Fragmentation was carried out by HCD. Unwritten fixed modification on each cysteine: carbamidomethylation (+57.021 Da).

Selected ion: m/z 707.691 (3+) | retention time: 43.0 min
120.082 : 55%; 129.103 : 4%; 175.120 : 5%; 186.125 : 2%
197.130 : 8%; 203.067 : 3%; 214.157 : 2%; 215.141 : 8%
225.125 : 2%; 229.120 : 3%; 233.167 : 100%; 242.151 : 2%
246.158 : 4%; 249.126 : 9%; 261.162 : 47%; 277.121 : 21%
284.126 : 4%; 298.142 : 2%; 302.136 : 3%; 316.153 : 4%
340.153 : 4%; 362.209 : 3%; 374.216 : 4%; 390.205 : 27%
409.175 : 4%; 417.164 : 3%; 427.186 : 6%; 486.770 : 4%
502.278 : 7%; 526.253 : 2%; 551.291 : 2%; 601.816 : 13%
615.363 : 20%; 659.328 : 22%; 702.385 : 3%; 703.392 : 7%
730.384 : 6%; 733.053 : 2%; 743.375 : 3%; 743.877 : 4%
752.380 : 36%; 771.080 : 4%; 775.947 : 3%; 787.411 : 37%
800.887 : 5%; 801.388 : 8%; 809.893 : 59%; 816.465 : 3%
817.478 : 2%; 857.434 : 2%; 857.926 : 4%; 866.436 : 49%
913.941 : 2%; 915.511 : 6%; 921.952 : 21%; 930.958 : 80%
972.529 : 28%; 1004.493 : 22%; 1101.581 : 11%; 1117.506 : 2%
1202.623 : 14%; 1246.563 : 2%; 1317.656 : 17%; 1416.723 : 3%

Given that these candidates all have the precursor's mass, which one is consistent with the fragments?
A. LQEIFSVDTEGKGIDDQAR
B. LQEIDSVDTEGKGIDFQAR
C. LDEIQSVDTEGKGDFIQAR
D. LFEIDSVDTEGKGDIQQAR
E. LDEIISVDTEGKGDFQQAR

D, which is LFEIDSVDTEGKGDIQQAR.

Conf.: 0.99
Interpreted peaks: imm F (120.082) | y1 (175.120) | int. GK (186.125) | int. DS (203.067) | int. IQ-CO (214.157) | int. ID (229.120) | a2 (233.167) | int. IQ (242.151) | y2 (246.158) | int. FE-CO (249.126) | b2 (261.162) | int. FE (277.121) | int. DSV-H2O (284.126) | int. IDS-H2O (298.142) | int. DSV (302.136) | int. IDS (316.153) | a3 (362.209) | y3 (374.216) | b3 (390.205) | int. DSVD (417.164) | y9²⁺ (486.770) | y4 (502.278) | y10²⁺ (551.291) | y11²⁺ (601.816) | y5 (615.363) | y12²⁺ (659.328) | y6 (730.384) | y14-H2O²⁺ (743.375) | y14-H2O²⁺ iso1 (743.877) | y14²⁺ (752.380) | y7 (787.411) | y15-H2O²⁺ (800.887) | b15-H2O²⁺ (801.388) | y15²⁺ (809.893) | y16-H2O²⁺ (857.434) | y16-NH3²⁺ (857.926) | y16²⁺ (866.436) | y8 (915.511) | y17-H2O²⁺ (921.952) | y17²⁺ (930.958) | y9 (972.529) | y18²⁺ (1004.493) | y10 (1101.581) | y11 (1202.623) | y12 (1317.656) | y13 (1416.723)